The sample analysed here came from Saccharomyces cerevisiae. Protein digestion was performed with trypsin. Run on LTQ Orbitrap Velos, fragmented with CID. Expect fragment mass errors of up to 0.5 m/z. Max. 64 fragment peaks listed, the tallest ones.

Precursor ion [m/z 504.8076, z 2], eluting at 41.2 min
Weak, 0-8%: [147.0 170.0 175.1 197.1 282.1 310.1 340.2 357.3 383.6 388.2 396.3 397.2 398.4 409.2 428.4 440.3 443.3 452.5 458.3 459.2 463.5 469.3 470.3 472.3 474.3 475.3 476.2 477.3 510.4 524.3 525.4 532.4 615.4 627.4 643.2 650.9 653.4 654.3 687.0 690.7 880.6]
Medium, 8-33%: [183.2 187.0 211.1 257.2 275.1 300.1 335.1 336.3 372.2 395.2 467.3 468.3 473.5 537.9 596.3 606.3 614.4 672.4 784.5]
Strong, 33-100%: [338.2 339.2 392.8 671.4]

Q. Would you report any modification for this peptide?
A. Yes, as follows: cyclisation to pyroglutamate on the N-terminus.

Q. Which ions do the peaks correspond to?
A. y1 +K at 147.0, y2 +K at 275.1, y5 +EPI at 614.4, y6 +G at 671.4, y7 +L at 784.5, y7++ at 392.8, b3 +(pyro)-QIL at 338.2, b4 +G at 395.2, b5 +E at 524.3, y2-H2O at 257.2, y4-H2O at 467.3, y5-H2O at 596.3, y6-H2O at 653.4, y8-NH3 at 880.6, a2 at 197.1, b4 M+1 at 396.3, y5 M+1 at 615.4, y6 M+1 at 672.4

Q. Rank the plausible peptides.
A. (pyro)-QILGEPIKK
Probability correct: 99%
Could also be: nothing close

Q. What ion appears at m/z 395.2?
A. The identity of the m/z 395.2 peak is b4: the first 4 residues (QILG), charge 1+.

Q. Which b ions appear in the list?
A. b3, b4 and b5.

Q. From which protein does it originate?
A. Phospholipid-transporting ATPase accessory subunit CDC50 (CDC50, P25656), residues 161 to 169.

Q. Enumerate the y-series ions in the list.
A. y1, y2, y5, y6 and y7.